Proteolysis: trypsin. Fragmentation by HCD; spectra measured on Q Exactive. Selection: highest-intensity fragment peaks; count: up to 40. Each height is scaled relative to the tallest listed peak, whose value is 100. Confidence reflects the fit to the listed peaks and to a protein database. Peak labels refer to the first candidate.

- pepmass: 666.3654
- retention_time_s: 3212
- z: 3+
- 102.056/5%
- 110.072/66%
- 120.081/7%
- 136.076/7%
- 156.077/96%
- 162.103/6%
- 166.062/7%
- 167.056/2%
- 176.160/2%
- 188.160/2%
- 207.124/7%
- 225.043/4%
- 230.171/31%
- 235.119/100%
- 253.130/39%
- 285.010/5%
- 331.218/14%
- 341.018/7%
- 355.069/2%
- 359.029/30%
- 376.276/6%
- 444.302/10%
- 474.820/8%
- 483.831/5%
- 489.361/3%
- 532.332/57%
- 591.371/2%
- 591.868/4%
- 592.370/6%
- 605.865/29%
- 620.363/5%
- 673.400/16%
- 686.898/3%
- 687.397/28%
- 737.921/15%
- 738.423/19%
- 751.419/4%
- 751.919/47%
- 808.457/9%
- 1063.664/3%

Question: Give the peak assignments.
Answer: [(102.056, "imm(E)"), (110.072, "imm(H)"), (120.081, "imm(F)"), (136.076, "imm(Y)"), (156.077, "y(1)"), (230.171, "tag ion"), (235.119, "y(2)-H2O"), (253.130, "y(2)"), (331.218, "b(1)"), (444.302, "b(2)"), (474.820, "b(4)²⁺"), (532.332, "b(5)²⁺"), (591.371, "b(3)"), (605.865, "b(6)²⁺"), (620.363, "internal FK[+229.1629]D"), (687.397, "b(7)²⁺"), (751.919, "b(8)²⁺"), (808.457, "b(9)²⁺"), (1063.664, "b(5)")]

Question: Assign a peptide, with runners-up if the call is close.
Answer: [+229.1629]-TIFK[+229.1629]DFYELEPH (confident)

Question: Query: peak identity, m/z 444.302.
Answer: m/z 444.302, ion b(2), the first 2 residues (TI), charge 1+.

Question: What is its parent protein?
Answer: Glycogen phosphorylase, muscle form (Pygm, Q9WUB3), residues 467 to 478; number of other genes with the same peptide: 1.